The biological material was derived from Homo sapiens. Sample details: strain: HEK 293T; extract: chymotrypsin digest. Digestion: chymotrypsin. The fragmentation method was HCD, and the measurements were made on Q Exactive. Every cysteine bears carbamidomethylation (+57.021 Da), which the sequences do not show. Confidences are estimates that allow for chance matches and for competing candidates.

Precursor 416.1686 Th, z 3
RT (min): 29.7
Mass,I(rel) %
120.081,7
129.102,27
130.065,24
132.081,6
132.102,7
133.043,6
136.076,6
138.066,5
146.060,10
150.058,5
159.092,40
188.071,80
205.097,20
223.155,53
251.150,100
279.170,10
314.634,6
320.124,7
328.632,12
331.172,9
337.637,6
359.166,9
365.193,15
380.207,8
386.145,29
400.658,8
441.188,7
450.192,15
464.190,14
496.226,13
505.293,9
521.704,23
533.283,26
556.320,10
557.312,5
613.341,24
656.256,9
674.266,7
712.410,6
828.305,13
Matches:
  DSRHCN[+0.9840]GVDW | 99%
Modifications: deamidation on N6
Elemental formula: C50H71N17O19S
Precursor error: +0.5 ppm
Explained intensity: 29%
Backbone bonds with an ion: 7 of 9
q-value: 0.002
Protein's organism: Homo sapiens
Observed mass: 1245.484 Da
Order not shown by the fragments: D1-R3
Peak identities: [(133.043, "imm. C(cam)"), (159.092, "imm. W"), (205.097, "y1+"), (320.124, "y2+"), (328.632, "b5++"), (331.172, "a3+"), (359.166, "b3+"), (386.145, "b6++"), (464.190, "b8++"), (496.226, "b4+"), (521.704, "b9++"), (656.256, "b5+"), (828.305, "b7+")]